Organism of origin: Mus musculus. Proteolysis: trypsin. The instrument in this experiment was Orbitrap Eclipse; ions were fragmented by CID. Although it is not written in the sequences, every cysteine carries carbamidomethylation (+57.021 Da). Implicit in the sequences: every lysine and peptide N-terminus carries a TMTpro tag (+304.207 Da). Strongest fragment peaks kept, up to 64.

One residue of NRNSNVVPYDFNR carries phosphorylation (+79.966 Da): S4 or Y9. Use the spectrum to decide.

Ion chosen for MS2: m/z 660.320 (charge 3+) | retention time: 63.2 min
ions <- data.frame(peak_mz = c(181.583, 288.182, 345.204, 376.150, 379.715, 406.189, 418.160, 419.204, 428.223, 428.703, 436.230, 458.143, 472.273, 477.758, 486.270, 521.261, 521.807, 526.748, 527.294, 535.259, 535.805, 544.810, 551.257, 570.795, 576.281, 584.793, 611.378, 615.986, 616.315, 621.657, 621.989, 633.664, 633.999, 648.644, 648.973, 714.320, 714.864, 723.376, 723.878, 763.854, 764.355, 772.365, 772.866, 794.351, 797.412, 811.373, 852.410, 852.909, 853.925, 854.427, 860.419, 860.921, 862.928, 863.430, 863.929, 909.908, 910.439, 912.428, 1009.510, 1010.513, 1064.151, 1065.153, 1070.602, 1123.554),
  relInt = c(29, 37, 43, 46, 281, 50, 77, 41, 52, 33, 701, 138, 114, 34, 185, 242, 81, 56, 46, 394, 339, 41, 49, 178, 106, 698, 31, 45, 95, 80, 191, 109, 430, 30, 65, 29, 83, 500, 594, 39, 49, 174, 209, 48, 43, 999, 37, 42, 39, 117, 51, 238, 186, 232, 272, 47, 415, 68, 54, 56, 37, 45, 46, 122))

The modification sits at S4, so the peptide is NRNS(ph)NVVPYDFNR. The evidence from b7++ at 584.793, y6 at 811.373 and y7 at 910.439 fits S4 and not Y9.

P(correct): 99%
Fragment annotation: b2++ at 288.18 | b3++ at 345.20 | internal-PYD at 376.15 | b4-H3PO4++ at 379.72 | y6++ at 406.19 | y3-NH3 at 419.20 | b4++ at 428.70 | y3 at 436.23 | b6-H3PO4++ at 486.27 | b6-NH3++ at 526.75 | b6++ at 535.26 | b7-H3PO4++ at 535.81 | y4 at 551.26 | b7-NH3++ at 576.28 | b7++ at 584.79 | y5 at 714.32 | b10-H3PO4++ at 723.38 | b10-H3PO4++ isotope at 723.88 | b10-NH3++ at 763.85 | b10-NH3++ isotope at 764.36 | b10++ at 772.37 | b10++ isotope at 772.87 | y6-NH3 at 794.35 | y6 at 811.37 | b12-H3PO4++ at 853.93 | y7 at 910.44 | y8 at 1009.51 | y8 isotope at 1010.51 | b7-H3PO4 at 1070.60 | y9 at 1123.55